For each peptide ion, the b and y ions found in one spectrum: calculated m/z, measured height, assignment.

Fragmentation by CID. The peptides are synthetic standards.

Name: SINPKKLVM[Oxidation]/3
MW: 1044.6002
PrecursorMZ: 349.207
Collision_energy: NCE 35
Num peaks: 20
166.0532 3 y1
201.1234 10 b2
265.1216 1 y2
270.6606 13 b5²⁺
315.1663 1 b3
317.7014 3 y5²⁺
334.7081 2 b6²⁺
366.2278 7 y6²⁺
378.2057 1 y3
391.2502 3 b7²⁺
412.2191 1 b4
423.2493 100 y7²⁺
440.7844 1 b8²⁺
479.7914 42 y8²⁺
506.3007 1 y4
540.3140 1 b5
634.3956 1 y5
668.4090 1 b6
731.4484 1 y6
781.4930 1 b7

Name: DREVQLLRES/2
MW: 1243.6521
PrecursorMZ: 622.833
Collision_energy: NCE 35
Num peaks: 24
235.0925 1 y2
272.1353 1 b2
309.1845 1 y5²⁺
314.6561 1 b5²⁺
371.1981 1 b6²⁺
373.2138 1 y6²⁺
391.1936 2 y3
401.1779 2 b3
427.7402 1 b7²⁺
487.2693 1 y8²⁺
500.2463 2 b4
504.2776 3 y4
505.7907 9 b8²⁺
565.3198 100 y9²⁺
570.3120 7 b9²⁺
617.3617 2 y5
628.3049 2 b5
741.3890 5 b6
745.4203 5 y6
844.4887 5 y7
854.4730 5 b7
973.5313 6 y8
1010.5742 1 b8
1139.6167 1 b9

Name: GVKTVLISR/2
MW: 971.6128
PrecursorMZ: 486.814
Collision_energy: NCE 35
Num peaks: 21
157.0972 1 b2
175.1190 3 y1
243.1577 1 b5²⁺
244.6632 1 y4²⁺
262.1510 8 y2
285.1921 7 b3
294.1974 1 y5²⁺
344.7213 1 y6²⁺
356.2418 1 b7²⁺
375.2350 14 y3
386.2398 13 b4
399.7578 14 b8²⁺
408.7687 81 y7²⁺
458.3029 2 y8²⁺
488.3191 1 y4
587.3875 51 y5
598.3923 5 b6
688.4352 100 y6
711.4763 5 b7
798.5084 2 b8
816.5302 12 y7

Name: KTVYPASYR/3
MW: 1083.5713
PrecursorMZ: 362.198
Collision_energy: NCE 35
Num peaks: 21
165.1128 1 b3²⁺
175.1190 2 y1
213.1108 7 y3²⁺
230.1499 1 b2
246.6445 5 b4²⁺
248.6293 1 y4²⁺
295.1708 100 b5²⁺
297.1557 69 y5²⁺
329.2183 18 b3
330.6894 55 b6²⁺
338.1823 8 y2
374.2054 4 b7²⁺
378.6874 4 y6²⁺
425.2143 84 y3
428.2216 1 y7²⁺
492.2816 70 b4
496.2514 21 y4
589.3344 1 b5
593.3042 9 y5
660.3715 4 b6
756.3675 1 y6

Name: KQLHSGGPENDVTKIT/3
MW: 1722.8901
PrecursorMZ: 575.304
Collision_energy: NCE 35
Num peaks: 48
181.1259 1 y3²⁺
231.6497 1 y4²⁺
233.1496 6 y2
254.1555 2 b4²⁺
257.1608 1 b2
281.1840 1 y5²⁺
297.6715 2 b5²⁺
326.1823 2 b6²⁺
338.6974 1 y6²⁺
354.6930 4 b7²⁺
361.2445 4 y3
370.2449 3 b3
395.7189 1 y7²⁺
403.2194 3 b8²⁺
460.2402 1 y8²⁺
462.2922 12 y4
467.7407 20 b9²⁺
507.3038 17 b4
508.7666 12 y9²⁺
524.7621 22 b10²⁺
537.2773 4 y10²⁺
561.3607 15 y5
582.2756 7 b11²⁺
594.3358 3 b5
609.3041 6 y12²⁺
631.8098 20 b12²⁺
651.3573 4 b6
676.3876 8 y6
677.8335 7 y13²⁺
682.3337 29 b13²⁺
708.3787 7 b7
734.3755 22 y14²⁺
746.3812 100 b14²⁺
790.4305 18 y7
798.4048 47 y15²⁺
802.9232 49 b15²⁺
805.4315 1 b8
919.4731 2 y8
934.4741 3 b9
1016.5259 1 y9
1048.5171 1 b10
1073.5474 1 y10
1130.5688 1 y11
1163.5439 1 b11
1217.6008 1 y12
1262.6124 2 b12
1354.6598 1 y13
1363.6600 1 b13

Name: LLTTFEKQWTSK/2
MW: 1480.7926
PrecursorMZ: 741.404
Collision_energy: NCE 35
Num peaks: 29
227.1754 3 b2
234.1448 8 y2
328.2231 5 b3
335.1925 10 y3
389.2163 1 y6²⁺
417.2420 1 b7²⁺
429.2708 1 b4
453.7376 2 y7²⁺
481.2713 1 b8²⁺
521.2719 18 y4
527.2719 9 y8²⁺
574.3110 2 b9²⁺
576.3392 4 b5
577.7957 27 y9²⁺
628.3195 100 y10²⁺
649.3304 21 y5
668.3508 5 b11²⁺
684.8615 22 y11²⁺
705.3818 5 b6
777.4254 38 y6
833.4767 5 b7
906.4680 36 y7
961.5353 11 b8
1053.5364 32 y8
1147.6146 9 b9
1154.5841 18 y9
1248.6624 13 b10
1255.6317 24 y10
1335.6943 5 b11

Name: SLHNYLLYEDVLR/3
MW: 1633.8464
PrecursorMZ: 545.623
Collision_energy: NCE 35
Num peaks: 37
169.5948 1 b3²⁺
175.1190 7 y1
194.1394 1 y3²⁺
201.1234 1 b2
226.6162 1 b4²⁺
288.2030 12 y2
308.1479 1 b5²⁺
316.1741 4 y5²⁺
338.1823 1 b3
364.6899 13 b6²⁺
387.2714 13 y3
397.7058 90 y6²⁺
421.2320 52 b7²⁺
452.2252 2 b4
454.2478 29 y7²⁺
502.2984 100 y4
502.7636 100 b8²⁺
510.7899 6 y8²⁺
567.2849 32 b9²⁺
592.3215 1 y9²⁺
615.2885 3 b5
624.7984 15 b10²⁺
631.3409 81 y5
649.3430 1 y10²⁺
674.3326 16 b11²⁺
717.8724 3 y11²⁺
728.3726 36 b6
730.8746 8 b12²⁺
774.4145 1 y12²⁺
794.4043 70 y6
841.4567 54 b7
907.4883 16 y7
1004.5200 7 b8
1020.5724 2 y8
1248.5895 1 b10
1297.6787 1 y10
1347.6580 1 b11

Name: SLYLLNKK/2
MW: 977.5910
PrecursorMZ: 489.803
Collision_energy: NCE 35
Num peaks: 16
147.1128 19 y1
201.1234 22 b2
275.2078 7 y2
308.2130 3 y5²⁺
364.1867 28 b3
389.7447 92 y6²⁺
416.7500 34 b7²⁺
446.2867 25 y7²⁺
477.2708 24 b4
502.3347 38 y4
590.3548 14 b5
615.4188 63 y5
704.3978 7 b6
778.4822 100 y6
832.4927 30 b7
891.5662 1 y7

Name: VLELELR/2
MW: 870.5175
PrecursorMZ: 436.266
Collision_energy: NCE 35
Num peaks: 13
175.1190 2 y1
213.1598 38 b2
288.2030 6 y2
330.1898 2 y5²⁺
342.2024 9 b3
386.7318 3 y6²⁺
417.2456 10 y3
455.2864 4 b4
530.3297 17 y4
584.3290 3 b5
659.3723 100 y5
697.4131 2 b6
772.4564 4 y6

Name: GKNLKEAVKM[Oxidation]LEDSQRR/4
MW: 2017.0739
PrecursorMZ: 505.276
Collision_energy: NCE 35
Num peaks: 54
166.1137 1 y2²⁺
175.1190 5 y1
181.1201 1 b5³⁺
182.7751 2 y4³⁺
186.1237 16 b2
207.1290 1 b4²⁺
221.1174 1 y5³⁺
224.1343 1 b6³⁺
230.1430 1 y3²⁺
271.1765 1 b5²⁺
273.6590 100 y4²⁺
280.8361 1 b8³⁺
300.1666 4 b3
323.5344 1 b9³⁺
331.1725 36 y5²⁺
331.2201 36 y2
335.6978 3 b6²⁺
350.8381 1 y8³⁺
371.2163 3 b7²⁺
372.5462 8 b10³⁺
393.5364 17 y9³⁺
395.6937 6 y6²⁺
410.2409 1 b11³⁺
413.2507 7 b4
420.7505 4 b8²⁺
426.5592 8 y10³⁺
450.2383 52 y11³⁺
452.2358 14 y7²⁺
453.2551 3 b12³⁺
459.2786 13 y3
491.5974 11 b13³⁺
525.7535 36 y8²⁺
535.9507 36 y13³⁺
541.3456 7 b5
546.3107 3 y4
558.3157 33 b10²⁺
563.2943 2 b15³⁺
573.6454 52 y14³⁺
614.8577 7 b11²⁺
615.3280 7 b16³⁺
639.3351 7 y10²⁺
654.3581 2 y16³⁺
661.3376 1 y5
670.3882 12 b6
674.8537 16 y11²⁺
679.3790 21 b12²⁺
736.8925 70 b13²⁺
739.3750 22 y12²⁺
741.4254 6 b7
780.4085 1 b14²⁺
790.3802 1 y6
803.4225 19 y13²⁺
840.4938 14 b8
968.5887 2 b9

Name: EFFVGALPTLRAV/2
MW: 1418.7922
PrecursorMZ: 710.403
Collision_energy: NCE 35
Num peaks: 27
277.1183 3 b2
328.7081 1 y6²⁺
345.2245 6 y3
385.2502 1 y7²⁺
424.1867 9 b3
449.2794 1 y9²⁺
458.3085 2 y4
498.8137 1 y10²⁺
523.2551 8 b4
559.3562 2 y5
572.3478 7 y11²⁺
580.2766 3 b5
616.3453 6 b11²⁺
651.3137 22 b6
651.8639 22 b12²⁺
656.4090 100 y6
764.3978 46 b7
769.4930 25 y7
840.5302 9 y8
861.4505 1 b8
897.5516 41 y9
962.4982 1 b9
996.6201 11 y10
1075.5823 4 b10
1143.6885 3 y11
1231.6833 1 b11
1302.7205 1 b12

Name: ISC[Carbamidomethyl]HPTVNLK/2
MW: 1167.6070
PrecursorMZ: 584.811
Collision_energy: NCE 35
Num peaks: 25
201.1234 3 b2
260.1969 4 y2
298.1365 6 b5²⁺
336.2080 1 y6²⁺
348.6603 1 b6²⁺
361.1540 2 b3
374.2398 7 y3
398.1945 1 b7²⁺
404.7374 8 y7²⁺
455.2160 5 b8²⁺
473.3082 4 y4
484.7527 30 y8²⁺
498.2129 28 b4
511.7580 2 b9²⁺
528.2687 39 y9²⁺
574.3559 5 y5
595.2657 2 b5
671.4086 100 y6
696.3134 2 b6
795.3818 7 b7
808.4676 25 y7
909.4247 12 b8
968.4982 6 y8
1022.5088 20 b9
1055.5303 2 y9